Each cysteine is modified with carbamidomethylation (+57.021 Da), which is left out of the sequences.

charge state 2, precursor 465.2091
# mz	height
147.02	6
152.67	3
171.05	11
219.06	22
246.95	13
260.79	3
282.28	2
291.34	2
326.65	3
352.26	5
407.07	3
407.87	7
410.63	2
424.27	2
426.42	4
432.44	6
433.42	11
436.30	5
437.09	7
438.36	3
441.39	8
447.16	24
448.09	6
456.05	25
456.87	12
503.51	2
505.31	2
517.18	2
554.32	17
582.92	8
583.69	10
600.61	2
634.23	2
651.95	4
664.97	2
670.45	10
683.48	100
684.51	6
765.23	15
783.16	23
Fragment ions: 147.02 is y_1; 219.06 is a_2; 246.95 is b_2; 407.07 is y_3; 407.87 is y_6²⁺; 456.05 is precursor-H2O²⁺; 554.32 is y_4; 683.48 is y_5; 684.51 is y_5 M+1; 765.23 is b_6-H2O; 783.16 is b_6
What it could be:
1) DMEM[Oxidation]FLK	99%
Theoretical neutral mass: 928.4034 Da
Mass error: +0.2 ppm
Intensity explained: 59%
Bond coverage: 5 of 6
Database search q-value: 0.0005
Species: Acetobacterium wieringae
Order not fixed by the main ion series: F5-L6

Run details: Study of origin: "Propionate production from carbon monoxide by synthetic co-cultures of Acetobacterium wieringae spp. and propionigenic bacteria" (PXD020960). The study covers Acetobacterium wieringae and Anaerotignum neopropionicum DSM 3847. Conditions of this sample: strain: Acetobacterium wieringae strain JM + Anaerotignum neopropionicum DSM 3847; material: cell pellet; treatment: carbon monoxide with 20 mM acetate; medium: basal medium with 1 mM formate, 0.1 g/L yeast extract, 20 mM acetate, CO/N2/CO2 (50:30:20) headspace; time: day 15; extract: SDS lysate, in-gel trypsin digest; fraction: gel slice 3. Digest: trypsin. Spectra were recorded on LTQ Orbitrap using CID fragmentation. Fragment tolerance: 0.5 m/z.